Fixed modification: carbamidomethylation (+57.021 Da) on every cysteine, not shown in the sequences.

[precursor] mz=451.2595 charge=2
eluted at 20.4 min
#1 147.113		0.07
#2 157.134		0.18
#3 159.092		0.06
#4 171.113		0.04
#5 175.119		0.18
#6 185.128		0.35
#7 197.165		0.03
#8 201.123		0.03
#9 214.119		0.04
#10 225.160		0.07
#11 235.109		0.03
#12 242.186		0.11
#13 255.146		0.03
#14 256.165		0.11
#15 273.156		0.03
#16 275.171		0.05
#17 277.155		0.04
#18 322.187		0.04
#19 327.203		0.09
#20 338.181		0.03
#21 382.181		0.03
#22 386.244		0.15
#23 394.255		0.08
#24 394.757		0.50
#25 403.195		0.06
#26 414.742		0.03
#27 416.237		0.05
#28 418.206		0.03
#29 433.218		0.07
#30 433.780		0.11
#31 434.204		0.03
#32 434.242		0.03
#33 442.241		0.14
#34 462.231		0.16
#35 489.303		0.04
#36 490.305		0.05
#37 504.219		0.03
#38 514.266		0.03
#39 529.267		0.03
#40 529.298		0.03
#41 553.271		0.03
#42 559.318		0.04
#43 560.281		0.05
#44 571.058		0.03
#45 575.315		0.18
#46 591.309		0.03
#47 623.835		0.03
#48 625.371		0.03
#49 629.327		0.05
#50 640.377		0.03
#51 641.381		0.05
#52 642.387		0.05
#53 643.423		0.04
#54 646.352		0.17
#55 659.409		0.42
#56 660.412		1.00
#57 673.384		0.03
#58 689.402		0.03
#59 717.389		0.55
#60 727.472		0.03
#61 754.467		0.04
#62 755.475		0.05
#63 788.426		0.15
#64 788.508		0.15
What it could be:
1. LAAALSAER [99%]
PTMs: none | Molecular formula: C38H68N12O13 | Monoisotopic mass: 900.5029 Da | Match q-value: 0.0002 | Protein's organism: Toxoplasma gondii | Neutral mass: 900.504 Da | Order not fixed by the main ion series: S6-E8
Peak assignments: 717.389 (y7), 185.128 (b2), 575.315 (y5), 157.134 (a2), 175.119 (y1), 646.352 (y6), 462.231 (y4), 788.426 (y8), 256.165 (b3), 327.203 (b4), 629.327 (y6-NH3), 214.119 (int. AAA)

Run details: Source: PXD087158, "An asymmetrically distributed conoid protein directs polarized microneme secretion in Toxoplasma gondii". Sample: Toxoplasma gondii ME49. Sample conditions: extract: streptavidin enrichment of biotinylated proteins, in-gel tryptic digest. Cleavage enzyme: trypsin.